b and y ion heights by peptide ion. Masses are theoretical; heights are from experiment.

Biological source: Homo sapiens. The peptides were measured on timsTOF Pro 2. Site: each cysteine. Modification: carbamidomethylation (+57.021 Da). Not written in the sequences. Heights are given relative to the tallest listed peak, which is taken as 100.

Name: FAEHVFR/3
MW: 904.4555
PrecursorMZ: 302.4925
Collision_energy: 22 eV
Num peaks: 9
211.132 57 y3++
279.661 96 y4++
322.187 67 y2
344.182 36 y5++
379.701 48 y6++
421.256 100 y3
558.315 77 y4
584.283 10 b5
687.357 27 y5

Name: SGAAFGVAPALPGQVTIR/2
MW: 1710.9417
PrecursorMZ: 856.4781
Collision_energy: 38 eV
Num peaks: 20
287.135 16 b4
389.251 14 y3
434.203 17 b5
488.319 21 y4
491.225 21 b6
590.293 56 b7
616.378 18 y5
661.330 83 b8
758.383 4 b9
770.452 45 y7
829.420 22 b10
883.536 9 y8
942.504 39 b11
954.573 19 y9
1039.557 18 b12
1051.626 100 y10
1096.579 23 b13
1122.663 39 y11
1221.731 26 y12
1278.753 18 y13

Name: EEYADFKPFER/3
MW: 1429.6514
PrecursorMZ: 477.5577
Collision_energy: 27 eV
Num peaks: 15
259.092 11 b2
274.645 15 y4++
304.162 17 y2
412.227 11 y6++
422.156 10 b3
451.230 10 y3
469.740 16 y7++
505.259 38 y8++
548.283 100 y4
586.790 43 y9++
651.312 15 y10++
676.378 20 y5
823.446 9 y6
938.473 14 y7
1009.510 13 y8

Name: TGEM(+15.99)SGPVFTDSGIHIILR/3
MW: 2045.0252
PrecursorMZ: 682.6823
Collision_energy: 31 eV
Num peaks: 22
288.119 66 b3
326.219 57 y5++
401.287 84 y3
435.154 30 b4
454.787 64 y8++
522.186 66 b5
579.208 48 b6
636.359 71 y11++
651.430 53 y5
734.420 74 y13++
762.930 97 y14++
764.514 25 y6
775.329 22 b8
806.446 100 y15++
879.964 44 y16++
908.568 77 y8
922.398 44 b9
944.485 32 y17++
972.996 25 y18++
1023.595 12 y9
1124.642 68 y10
1138.472 25 b11

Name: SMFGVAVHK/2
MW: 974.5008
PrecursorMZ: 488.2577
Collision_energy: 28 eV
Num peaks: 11
219.080 18 b2
284.172 25 y2
383.240 12 y3
454.277 20 y4
522.238 22 b5
553.346 24 y5
610.367 61 y6
692.344 7 b7
757.436 100 y7
829.403 2 b8
888.476 6 y8

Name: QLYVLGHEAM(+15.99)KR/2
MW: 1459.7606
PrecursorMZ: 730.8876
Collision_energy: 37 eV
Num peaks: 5
405.213 100 b3
811.446 33 b7
844.409 87 y7
957.493 98 y8
1056.562 58 y9